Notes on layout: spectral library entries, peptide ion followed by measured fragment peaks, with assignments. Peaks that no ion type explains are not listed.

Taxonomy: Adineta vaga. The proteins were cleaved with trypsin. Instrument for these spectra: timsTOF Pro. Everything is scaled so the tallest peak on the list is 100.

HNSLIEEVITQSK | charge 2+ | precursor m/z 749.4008
(1246.687,33) "y(11)"
(1159.664,19) "y(10)"
(1046.578,49) "y(9)"
(1035.549,59) "b(9)"
(933.489,60) "y(8)"
(922.464,65) "b(8)"
(823.395,52) "b(7)"
(741.389,100) "prec-NH3++ M+1"
(740.893,88) "prec-NH3++"
(740.395,74) "prec-H2O++"
(694.352,22) "b(6)"
(676.345,12) "b(12)++"
(675.403,13) "y(6)"
(576.341,31) "y(5)"
(565.309,24) "b(5)"
(518.276,13) "b(9)++"
(463.252,71) "y(4)"
(452.226,31) "b(4)"
(445.246,26) "y(4)-H2O"
(428.251,19) "NSLI internal"
(339.137,12) "b(3)"
(252.109,22) "b(2)"
Probability correct: 99%

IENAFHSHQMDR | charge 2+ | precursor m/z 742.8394
(1057.461,26) "y(8)"
(910.394,55) "y(7)"
(799.364,11) "b(7)"
(773.337,57) "y(6)"
(755.323,9) "y(6)-H2O"
(734.332,19) "prec-NH3++"
(733.826,11) "prec-H2O++"
(712.345,29) "b(6)"
(686.304,100) "y(5)"
(684.348,14) "a(6)"
(677.783,10) "y(11)-NH3++"
(677.298,5) "y(11)-H2O++"
(621.773,32) "y(10)++"
(564.755,13) "y(9)++"
(558.248,5) "b(5)-NH3"
(549.246,23) "y(4)"
(529.240,18) "y(8)++"
(462.201,6) "ENAF internal"
(428.216,19) "b(4)"
(357.176,24) "b(3)"
Probability correct: 99%

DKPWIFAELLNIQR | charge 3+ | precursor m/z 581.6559
(1103.626,5) "y(9)"
(1100.578,7) "b(9)"
(1082.561,4) "b(9)-H2O"
(1072.581,4) "a(9)"
(987.494,37) "b(8)"
(959.499,4) "a(8)"
(956.559,23) "y(8)"
(885.511,19) "y(7)"
(868.477,3) "y(7)-NH3"
(867.502,3) "y(7)-H2O"
(858.445,10) "b(7)"
(841.432,7) "b(7)-NH3"
(787.409,14) "b(6)"
(756.473,48) "y(6)"
(739.442,6) "y(6)-NH3"
(643.390,98) "y(5)"
(640.348,37) "b(5)"
(626.361,7) "y(5)-NH3"
(615.334,8) "PWIFA internal"
(612.354,14) "a(5)"
(544.293,4) "PWIF internal"
(542.271,9) "b(9)-NH3++"
(530.304,100) "y(4)"
(527.262,7) "b(4)"
(513.271,5) "y(4)-NH3"
(510.239,5) "b(4)-NH3"
(416.263,9) "y(3)"
(397.224,12) "PWI internal"
(348.156,5) "FAE internal"
(286.149,6) "y(2)-NH3"
(284.139,6) "PW internal"
(228.135,3) "LN internal"
Probability correct: 99%